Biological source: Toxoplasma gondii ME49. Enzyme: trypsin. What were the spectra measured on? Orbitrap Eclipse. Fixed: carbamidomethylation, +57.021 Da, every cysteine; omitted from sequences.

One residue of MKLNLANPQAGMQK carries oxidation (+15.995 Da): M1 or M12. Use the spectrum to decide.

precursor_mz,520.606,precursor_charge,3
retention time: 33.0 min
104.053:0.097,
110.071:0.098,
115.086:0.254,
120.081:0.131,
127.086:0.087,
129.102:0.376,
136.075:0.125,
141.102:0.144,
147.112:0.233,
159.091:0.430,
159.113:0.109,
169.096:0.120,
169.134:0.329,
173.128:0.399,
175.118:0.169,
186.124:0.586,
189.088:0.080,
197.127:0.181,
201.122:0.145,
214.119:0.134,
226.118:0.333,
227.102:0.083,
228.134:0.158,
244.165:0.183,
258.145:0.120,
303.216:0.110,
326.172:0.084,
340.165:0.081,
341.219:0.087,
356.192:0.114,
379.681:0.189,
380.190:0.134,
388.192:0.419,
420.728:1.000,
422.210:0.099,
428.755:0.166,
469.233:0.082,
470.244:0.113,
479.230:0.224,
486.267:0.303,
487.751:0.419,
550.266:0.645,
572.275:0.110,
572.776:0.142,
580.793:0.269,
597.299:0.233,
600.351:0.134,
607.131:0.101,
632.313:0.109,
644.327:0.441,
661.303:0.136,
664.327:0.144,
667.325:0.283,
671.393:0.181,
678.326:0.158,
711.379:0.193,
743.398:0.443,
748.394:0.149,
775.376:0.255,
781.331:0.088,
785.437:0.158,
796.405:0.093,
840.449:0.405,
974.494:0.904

Placement on M12 fits y7++ at 388.192, y5 at 550.266 and y7 at 775.376; placement on M1 does not. The peptide is MKLNLANPQAGM(+15.99)QK; the site is M12.

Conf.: 99%
Peak assignments: 147.112 y1; 422.210 y3; 479.230 y4; 550.266 y5; 678.326 y6; 775.376 y7; 388.192 y7++; 600.351 b5; 671.393 b6; 785.437 b7; 129.102 y1-H2O; 258.145 y2-NH3; 486.267 y5-CH4SO; 661.303 y6-NH3; 711.379 y7-CH4SO; 356.192 y7-CH4SO++; 379.681 y7-NH3++; 470.244 b4-NH3; 340.165 int. NPQ; 341.219 int. LNL; 104.053 imm. M